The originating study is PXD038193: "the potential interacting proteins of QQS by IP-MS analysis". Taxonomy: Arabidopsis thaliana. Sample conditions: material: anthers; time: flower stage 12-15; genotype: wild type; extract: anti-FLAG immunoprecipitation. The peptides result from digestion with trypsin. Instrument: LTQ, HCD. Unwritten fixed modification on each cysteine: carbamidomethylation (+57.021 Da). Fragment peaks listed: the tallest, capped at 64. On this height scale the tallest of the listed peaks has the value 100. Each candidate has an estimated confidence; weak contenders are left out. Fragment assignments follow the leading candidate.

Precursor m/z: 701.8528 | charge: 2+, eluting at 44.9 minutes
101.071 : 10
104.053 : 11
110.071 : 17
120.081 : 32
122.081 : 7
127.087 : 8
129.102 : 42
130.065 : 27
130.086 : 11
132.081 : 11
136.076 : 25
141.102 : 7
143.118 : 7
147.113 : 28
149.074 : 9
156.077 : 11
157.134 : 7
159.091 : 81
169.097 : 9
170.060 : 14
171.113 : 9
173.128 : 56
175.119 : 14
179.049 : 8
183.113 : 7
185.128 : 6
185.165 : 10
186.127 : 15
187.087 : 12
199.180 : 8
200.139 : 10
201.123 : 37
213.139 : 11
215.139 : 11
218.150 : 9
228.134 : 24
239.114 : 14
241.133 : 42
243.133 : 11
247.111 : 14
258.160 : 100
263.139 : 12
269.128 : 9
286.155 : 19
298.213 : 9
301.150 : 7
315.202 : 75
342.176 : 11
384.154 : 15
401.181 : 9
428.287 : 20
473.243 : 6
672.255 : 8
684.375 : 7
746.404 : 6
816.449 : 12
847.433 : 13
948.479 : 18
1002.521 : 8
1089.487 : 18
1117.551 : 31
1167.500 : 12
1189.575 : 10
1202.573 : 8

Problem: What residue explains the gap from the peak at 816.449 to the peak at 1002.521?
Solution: It works out to 186.072, which fits tryptophan (W) (residue mass 186.079).

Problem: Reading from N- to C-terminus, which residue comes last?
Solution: Residue: lysine (K).

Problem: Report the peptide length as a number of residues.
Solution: The peptide is 12 residues long.

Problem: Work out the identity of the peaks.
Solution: a2 at 258.160, W immonium at 159.091, y3 at 315.202, y1-18 at 129.102, y2-17 at 201.123, y10 at 1117.551, y1 at 147.113, y4 at 428.287, b2 at 286.155, y8 at 816.449, y1-17 at 130.086, y2-18 at 200.139, b3 at 401.181, y2 at 218.150, y9 at 1002.521

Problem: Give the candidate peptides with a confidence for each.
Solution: WVDWDSSVLPAK 0.99

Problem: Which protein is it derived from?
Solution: MtN19-like protein (Q9FLS7), residues 268 to 279; it is shared, with other genes numbering 4.

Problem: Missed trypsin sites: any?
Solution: Zero missed sites.

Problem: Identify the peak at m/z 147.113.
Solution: Identity of m/z 147.113: y1 - the last residue (K), charge 1+.

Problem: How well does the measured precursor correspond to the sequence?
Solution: Theoretical m/z = 701.8537, thus error = -1.3 ppm.